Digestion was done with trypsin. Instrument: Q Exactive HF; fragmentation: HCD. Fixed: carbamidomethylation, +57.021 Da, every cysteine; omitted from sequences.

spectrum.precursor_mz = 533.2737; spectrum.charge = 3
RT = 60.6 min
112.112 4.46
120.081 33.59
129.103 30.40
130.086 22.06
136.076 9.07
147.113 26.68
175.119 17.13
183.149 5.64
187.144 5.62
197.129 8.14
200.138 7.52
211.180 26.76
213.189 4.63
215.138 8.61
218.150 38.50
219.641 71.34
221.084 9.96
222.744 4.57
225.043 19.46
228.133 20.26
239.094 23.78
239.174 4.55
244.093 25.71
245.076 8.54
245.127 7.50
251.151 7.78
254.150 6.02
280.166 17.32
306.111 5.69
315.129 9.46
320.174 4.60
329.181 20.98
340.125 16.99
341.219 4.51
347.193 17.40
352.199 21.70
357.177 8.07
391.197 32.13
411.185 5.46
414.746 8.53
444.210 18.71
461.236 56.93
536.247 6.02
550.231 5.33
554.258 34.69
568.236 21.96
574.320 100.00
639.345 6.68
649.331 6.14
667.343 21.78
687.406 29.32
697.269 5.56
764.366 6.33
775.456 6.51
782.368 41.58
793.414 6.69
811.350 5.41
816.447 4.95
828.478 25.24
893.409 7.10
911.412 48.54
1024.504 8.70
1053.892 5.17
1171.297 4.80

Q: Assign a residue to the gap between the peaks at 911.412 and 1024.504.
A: Difference 113.092, in line with leucine or isoleucine (L/I) (residue mass 113.084).

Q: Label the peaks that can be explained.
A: 574.320 (y5); 461.236 (y4); 911.412 (b8); 782.368 (b7); 218.150 (y2); 554.258 (b5); 129.103 (y1-H2O); 687.406 (y6); 147.113 (y1); 244.093 (internal NE); 130.086 (y1-NH3); 667.343 (b6); 352.199 (b3); 329.181 (y3-H2O); 228.133 (internal LN); 444.210 (y4-NH3); 347.193 (y3); 340.125 (internal HSD); 315.129 (internal NEA); 1024.504 (b9); 215.138 (b2); 245.076 (internal DE); 197.129 (b2-H2O); 357.177 (internal LNE); 251.151 (internal LH); 200.138 (y2-H2O); 893.409 (b8-H2O); 639.345 (a6); 649.331 (b6-H2O); 536.247 (b5-H2O); 187.144 (a2); 816.447 (y7); 341.219 (internal LLN)

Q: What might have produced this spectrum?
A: TLHSDLDELLNEAK
Est. probability: 0.99

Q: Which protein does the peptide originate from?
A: Myosin heavy chain, muscle (Mhc, P05661), residues 1735 to 1748; number of other genes with the same peptide: 1.